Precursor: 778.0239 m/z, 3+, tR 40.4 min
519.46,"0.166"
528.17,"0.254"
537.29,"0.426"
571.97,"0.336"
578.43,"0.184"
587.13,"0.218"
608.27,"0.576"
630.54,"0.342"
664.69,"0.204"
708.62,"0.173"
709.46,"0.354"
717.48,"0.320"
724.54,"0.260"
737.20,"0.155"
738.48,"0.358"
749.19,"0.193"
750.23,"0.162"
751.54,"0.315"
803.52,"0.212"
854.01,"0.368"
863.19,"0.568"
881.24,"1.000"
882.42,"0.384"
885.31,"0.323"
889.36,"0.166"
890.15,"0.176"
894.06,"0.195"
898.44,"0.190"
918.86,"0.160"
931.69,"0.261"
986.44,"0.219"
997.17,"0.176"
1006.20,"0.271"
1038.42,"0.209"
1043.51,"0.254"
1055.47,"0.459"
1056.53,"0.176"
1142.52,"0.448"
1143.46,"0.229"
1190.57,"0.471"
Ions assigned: 537.29 (y4), 608.27 (y5 +A), 709.46 (y6 +T), 881.24 (y8 +DG), 1055.47 (y9 +C[Propionamide]), 1142.52 (y10 +S), 571.97 (y10^2), 724.54 (y13^2 +TGF), 931.69 (y17^2), 885.31 (b8), 986.44 (b9 +T), 1043.51 (b10 +G), 1190.57 (b11 +F), 863.19 (b16^2), 898.44 (b17^2 +A), 1006.20 (b19^2 +NT), 894.06 (y16-H2O^2), 717.48 (b13-H2O^2), 803.52 (b15-H2O^2), 854.01 (b16-H2O^2), 889.36 (b17-H2O^2), 997.17 (b19-H2O^2), 528.17 (b5 or y9^2), 1038.42 (y19^2 or y9-NH3), 882.42 (y8 iso1), 1056.53 (y9 iso1), 1143.46 (y10 iso1)
Ranking:
  KQTLGQNDTGFSC[Propionamide]DGTANTFR: 90%
Modifications: propionamide on C13
Molecular formula: C96H150N30O36S
Backbone bonds with an ion: 11 of 20
Stretches of unproven order: K1-L4, G5-D8, D14-G15, N18-T19, F20-R21

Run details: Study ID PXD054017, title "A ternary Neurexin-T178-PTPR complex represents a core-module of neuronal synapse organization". The study covers Mus musculus and Rattus norvegicus. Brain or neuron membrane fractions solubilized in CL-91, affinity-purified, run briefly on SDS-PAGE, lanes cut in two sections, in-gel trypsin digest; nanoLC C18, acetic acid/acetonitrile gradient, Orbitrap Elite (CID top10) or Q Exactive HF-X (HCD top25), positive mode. Experimental condition: material: brain membrane fraction; treatment: affinity purification with anti-CAC1A; method: Orbitrap Elite, CID top10. The digest was prepared with trypsin. Fragmentation | CID. Fragment tolerance: 0.5 m/z.